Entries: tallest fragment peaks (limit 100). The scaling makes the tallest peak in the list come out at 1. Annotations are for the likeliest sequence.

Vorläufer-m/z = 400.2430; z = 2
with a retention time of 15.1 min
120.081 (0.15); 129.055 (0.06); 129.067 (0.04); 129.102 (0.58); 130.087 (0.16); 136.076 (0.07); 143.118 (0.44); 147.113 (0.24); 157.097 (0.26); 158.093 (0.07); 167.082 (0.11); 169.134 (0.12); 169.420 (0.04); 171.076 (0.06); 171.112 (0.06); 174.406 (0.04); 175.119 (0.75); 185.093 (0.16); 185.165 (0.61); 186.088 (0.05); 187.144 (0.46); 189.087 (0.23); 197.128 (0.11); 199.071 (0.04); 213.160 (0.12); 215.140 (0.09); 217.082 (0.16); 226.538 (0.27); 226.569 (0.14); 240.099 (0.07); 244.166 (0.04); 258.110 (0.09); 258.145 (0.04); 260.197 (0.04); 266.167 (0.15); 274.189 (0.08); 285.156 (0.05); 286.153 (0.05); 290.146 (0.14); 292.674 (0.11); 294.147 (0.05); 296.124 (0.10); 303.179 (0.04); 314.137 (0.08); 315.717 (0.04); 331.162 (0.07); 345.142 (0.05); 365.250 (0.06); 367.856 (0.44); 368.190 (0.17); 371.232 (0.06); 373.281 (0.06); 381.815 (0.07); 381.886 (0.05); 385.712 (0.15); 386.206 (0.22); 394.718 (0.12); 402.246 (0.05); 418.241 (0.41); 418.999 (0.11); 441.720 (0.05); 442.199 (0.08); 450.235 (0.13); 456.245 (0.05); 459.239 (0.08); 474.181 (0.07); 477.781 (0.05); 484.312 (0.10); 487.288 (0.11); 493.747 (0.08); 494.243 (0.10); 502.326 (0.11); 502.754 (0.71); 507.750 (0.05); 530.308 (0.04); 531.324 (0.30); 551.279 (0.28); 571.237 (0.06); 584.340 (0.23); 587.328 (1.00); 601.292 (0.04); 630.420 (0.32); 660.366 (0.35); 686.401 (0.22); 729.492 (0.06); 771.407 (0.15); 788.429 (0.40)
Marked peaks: 175.12: y1, 303.18: y2, 402.25: y3, 530.31: y4, 587.33: y5, 686.40: y6, 213.16: b2, 158.09: y1-NH3, 286.15: y2-NH3, 185.17: a2, 285.16: VGQ internal
Best hit: LVGQVQR (99%)
Chemical formula: C34H62N12O10 | Calculated monoisotopic mass: 798.4712 Da | Error: +0.3 ppm | Matched intensity: 21% | Stretches of unproven order: none
Likely co-fragmented peptide: VPSEQEIKDR (3+, m/z 400.88): 197.13: b2, 290.15: y2, 418.24: y3, 531.32: y4, 660.37: y5, 788.43: y6

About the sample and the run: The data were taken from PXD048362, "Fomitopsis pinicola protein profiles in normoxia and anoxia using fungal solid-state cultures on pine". Organism of origin: Fomitopsis pinicola. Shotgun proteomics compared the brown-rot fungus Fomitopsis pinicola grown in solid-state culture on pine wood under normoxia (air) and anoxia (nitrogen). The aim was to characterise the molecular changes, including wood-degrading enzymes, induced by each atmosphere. Digestion protease: trypsin. The experiment used Orbitrap Exploris 480 as its mass spectrometer.